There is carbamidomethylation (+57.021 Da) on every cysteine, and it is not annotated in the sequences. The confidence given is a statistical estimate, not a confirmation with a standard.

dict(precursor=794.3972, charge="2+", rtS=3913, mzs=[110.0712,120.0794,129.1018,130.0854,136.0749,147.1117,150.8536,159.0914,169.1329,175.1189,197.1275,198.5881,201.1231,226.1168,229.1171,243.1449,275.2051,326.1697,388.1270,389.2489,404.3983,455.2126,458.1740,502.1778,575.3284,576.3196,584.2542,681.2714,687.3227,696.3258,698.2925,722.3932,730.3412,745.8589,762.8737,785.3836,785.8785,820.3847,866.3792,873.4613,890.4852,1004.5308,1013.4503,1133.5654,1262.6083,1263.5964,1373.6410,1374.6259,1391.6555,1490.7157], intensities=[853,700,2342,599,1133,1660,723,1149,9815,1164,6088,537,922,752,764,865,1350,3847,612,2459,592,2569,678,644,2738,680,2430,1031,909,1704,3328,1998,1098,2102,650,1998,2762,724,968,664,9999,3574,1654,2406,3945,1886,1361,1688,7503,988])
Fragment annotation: 890.49 y7; 169.13 a2; 1391.66 y11; 197.13 b2; 1262.61 y10; 326.17 b3; 1004.53 y8; 698.29 b6; 785.88 precursor-NH3++; 575.33 y4; 455.21 b4; 389.25 y3; 584.25 b5; 1133.57 y9; 129.10 y1-H2O; 745.86 y12++; 722.39 y5; 785.38 precursor-H2O++; 696.33 y11++; 1374.63 y11-NH3; 147.11 y1; 1013.45 b9; 1373.64 y11-H2O; 275.21 y2; 159.09 immonium W; 681.27 b6-NH3; 1490.72 y12; 866.38 b8; 201.12 int VE-CO; 687.32 y11-H2O++; 243.14 int NK; 229.12 int VE; 120.08 immonium F; 873.46 y7-NH3; 502.18 int EEEN; 130.09 y1-NH3
Peptide candidates:
* PVEEENPAFWNKK - 99%
PTMs: none; Mass error: +4.4 ppm; Bonds covered: 11 of 12; Neutral mass: 1586.780 Da; Termini: one end was not made by the enzyme

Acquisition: Digestion protease: trypsin. Recorded with HCD fragmentation (instrument: Q Exactive HF).